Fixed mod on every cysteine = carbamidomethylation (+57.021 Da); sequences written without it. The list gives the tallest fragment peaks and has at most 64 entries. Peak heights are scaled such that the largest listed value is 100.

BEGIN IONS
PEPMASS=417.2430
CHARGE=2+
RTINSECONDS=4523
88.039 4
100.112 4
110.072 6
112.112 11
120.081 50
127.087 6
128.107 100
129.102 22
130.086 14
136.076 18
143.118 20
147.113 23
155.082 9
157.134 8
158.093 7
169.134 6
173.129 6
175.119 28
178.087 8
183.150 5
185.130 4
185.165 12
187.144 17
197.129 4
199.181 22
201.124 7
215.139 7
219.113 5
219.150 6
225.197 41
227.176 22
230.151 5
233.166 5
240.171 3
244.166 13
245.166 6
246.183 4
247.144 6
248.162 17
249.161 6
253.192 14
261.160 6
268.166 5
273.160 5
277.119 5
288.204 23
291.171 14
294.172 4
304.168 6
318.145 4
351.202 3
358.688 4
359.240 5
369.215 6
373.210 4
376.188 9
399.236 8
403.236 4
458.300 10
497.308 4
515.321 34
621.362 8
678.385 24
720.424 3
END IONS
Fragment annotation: [(128.107, "a1"), (129.102, "y1-H2O"), (130.086, "y1-NH3"), (136.076, "imm(Y)"), (147.113, "y1"), (230.151, "y2-H2O"), (248.162, "y2"), (249.161, "y5-H2O 2+"), (268.166, "int GPL"), (291.171, "a2"), (318.145, "int YGP"), (369.215, "int GPLT"), (376.188, "b3"), (458.300, "y4"), (497.308, "y5-H2O"), (515.321, "y5"), (678.385, "y6")]
Best match: [Acetyl]-IYGPLTK [probable]
Modified residues: acetylation on the N-terminus
Theoretical neutral mass: 832.4695 Da
Precursor mass error: +2.4 ppm
Intensity explained: 40%
Bonds covered: 5 of 6
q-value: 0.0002
Neutral mass: 832.471 Da
Residues the ladder does not order: P4-L5

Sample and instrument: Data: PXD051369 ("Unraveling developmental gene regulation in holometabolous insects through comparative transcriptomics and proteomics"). The origin of the sample is Bombyx mori. The sample: material: whole animal; time: pupa, day 3 post-pupation; stage: pupa. Cleaved with trypsin. Mass spectrometer Orbitrap Exploris 480, fragmentation HCD.